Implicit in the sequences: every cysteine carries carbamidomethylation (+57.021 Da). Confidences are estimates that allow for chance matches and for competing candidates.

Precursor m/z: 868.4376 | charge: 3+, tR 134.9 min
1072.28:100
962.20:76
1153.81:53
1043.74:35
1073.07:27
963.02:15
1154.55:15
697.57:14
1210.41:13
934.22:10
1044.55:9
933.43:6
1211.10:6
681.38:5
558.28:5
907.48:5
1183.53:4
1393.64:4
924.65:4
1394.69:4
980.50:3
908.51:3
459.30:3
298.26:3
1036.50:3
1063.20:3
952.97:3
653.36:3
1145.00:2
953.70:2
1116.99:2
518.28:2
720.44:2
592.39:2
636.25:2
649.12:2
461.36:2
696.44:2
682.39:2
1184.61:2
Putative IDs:
  ALLYGYGEIETPIFEFSDVFHR, 0.85
  AILYGYGEIETPIFEFSDVFHR, 0.15
Modifications: none
Calculated mass: 2602.2744 Da
Precursor mass error: +6.4 ppm
Matched intensity: 79%
Bond coverage: 13 of 21
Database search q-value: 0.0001
Observed mass: 2602.291 Da
Residues the ladder does not order: A1-L2, E8-I9, E10-T11, P12-I13, F16-D18, F20-R22
Annotation (top candidate):
ion	m/z
y3	459.30
y4	558.28
y7	907.48
y8	1036.50
y9	1183.53
y9²⁺	592.39
y11	1393.64
y11²⁺	697.57
y15²⁺	933.43
y16²⁺	962.20
y17²⁺	1043.74
y18²⁺	1072.28
y19²⁺	1153.81
y20²⁺	1210.41
b3	298.26
b4	461.36
b5	518.28
b6	681.38
b9	980.50
y15-H2O²⁺	924.65
y16-H2O²⁺	952.97
y18-H2O²⁺	1063.20
b7-H2O	720.44
a6	653.36
b6 13C	682.39
y7 13C	908.51
y9 13C	1184.61
y11 13C	1394.69

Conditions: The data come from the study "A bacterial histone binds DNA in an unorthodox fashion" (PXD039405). Sample details: organism: Bdellovibrio bacteriovorus; material: cells; extract: sucrose gradient top fraction (soluble cytosolic proteins); method: LTQ Orbitrap Velos, CID, 120 min stepped gradient. The proteins were cleaved with trypsin. Fragmented using CID. MS2 resolution: low (0.5 m/z tolerance).